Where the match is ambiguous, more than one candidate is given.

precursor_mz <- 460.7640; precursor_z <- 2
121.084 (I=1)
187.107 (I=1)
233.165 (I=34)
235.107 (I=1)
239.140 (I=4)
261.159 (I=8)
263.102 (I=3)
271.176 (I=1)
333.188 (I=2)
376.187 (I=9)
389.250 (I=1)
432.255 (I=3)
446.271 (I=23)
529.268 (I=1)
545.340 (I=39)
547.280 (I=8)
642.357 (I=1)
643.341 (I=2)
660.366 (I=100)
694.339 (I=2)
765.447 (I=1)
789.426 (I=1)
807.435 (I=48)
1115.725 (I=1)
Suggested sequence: IFDVGTRL - 0.99
Modified residues: none
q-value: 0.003
Stretches of unproven order: T6-R7
Peak labels:
- y6, 660.366
- y7, 807.435
- y5, 545.340
- a2, 233.165
- y4, 446.271
- b3, 376.187
- b2, 261.159
- int. FD, 263.102
- y6-NH3, 643.341
- b7, 789.426
- y3, 389.250
- y6-H2O, 642.357
- y2-NH3, 271.176
- int. FD-CO, 235.107

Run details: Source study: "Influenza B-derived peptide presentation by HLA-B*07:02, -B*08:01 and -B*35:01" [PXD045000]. The sample was taken from Homo sapiens. Experimental condition: strain: C1R.B*07:02; material: B-lymphoblastoid cells; genotype: transfected with HLA-B*07:02; treatment: uninfected; extract: HLA class I peptides immunopurified with W6/32 antibody; fraction: pool 1. Measurement was carried out with no protease digestion. Source instrument: Q Exactive.